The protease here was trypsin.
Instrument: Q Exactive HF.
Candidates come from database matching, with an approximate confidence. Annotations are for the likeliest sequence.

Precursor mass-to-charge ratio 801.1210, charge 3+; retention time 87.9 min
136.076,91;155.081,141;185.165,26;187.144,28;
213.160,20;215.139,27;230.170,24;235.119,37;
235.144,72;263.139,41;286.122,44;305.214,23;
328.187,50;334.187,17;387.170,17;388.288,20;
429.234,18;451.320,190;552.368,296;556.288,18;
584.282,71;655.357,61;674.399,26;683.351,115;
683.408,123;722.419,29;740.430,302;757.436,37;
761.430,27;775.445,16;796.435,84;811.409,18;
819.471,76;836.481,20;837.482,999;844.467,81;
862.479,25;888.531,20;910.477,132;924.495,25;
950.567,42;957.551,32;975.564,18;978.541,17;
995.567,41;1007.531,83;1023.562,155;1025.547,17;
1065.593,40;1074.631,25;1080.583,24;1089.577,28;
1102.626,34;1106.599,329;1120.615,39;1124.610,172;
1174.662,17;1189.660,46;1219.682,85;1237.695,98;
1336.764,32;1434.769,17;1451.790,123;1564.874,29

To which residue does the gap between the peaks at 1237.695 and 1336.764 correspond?
The two peaks differ by 99.069; this matches valine (V), residue mass 99.068.

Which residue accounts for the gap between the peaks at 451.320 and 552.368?
The gap equals 101.048 and corresponds to threonine (T), which has a residue mass of 101.048.

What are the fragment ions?
451.320 y1 +K[TMTpro] | 552.368 y2 +T | 683.408 y3 +M | 740.430 y4 +G | 837.482 y5 +P | 950.567 y6 +L | 1065.593 y7 +D | 263.139 b2 +VY | 584.282 b5 +SPH | 683.351 b6 +V | 796.435 b7 +L | 910.477 b8 +N | 1023.562 b9 +L | 1124.610 b10 +T | 1237.695 b11 +L | 1336.764 b12 +V | 1451.790 b13 +D | 1564.874 b14 +L | 722.419 y4-H2O | 819.471 y5-H2O | 1106.599 b10-H2O | 1219.682 b11-H2O | 1434.769 b13-NH3 | 235.144 a2 | 556.288 a5 | 655.357 a6 | 995.567 a9 | 155.081 PG internal | 185.165 VL-CO internal | 187.144 LT-CO internal | 213.160 VL internal | 215.139 LT internal | 235.119 PH internal | 286.122 PGM internal | 328.187 LVD internal | 334.187 PHV internal | 387.170 PGMT internal | 429.234 TLVD internal | 674.399 PHVLNL internal | 136.076 Y immonium | 305.214 whole tag

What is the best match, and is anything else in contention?
- VYSPHVLNLTLVDLPGMTK[TMTpro]: 99%

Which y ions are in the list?
y1, y2, y3, y4, y5, y6 and y7.

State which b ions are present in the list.
b2, b5, b6, b7, b8, b9, b10, b11, b12, b13 and b14.

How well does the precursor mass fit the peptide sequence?
The m/z should be 801.1210 in theory, so the error is 0.0 ppm.

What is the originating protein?
Dynamin-1 (Dnm1, P21575), residues 124 to 142.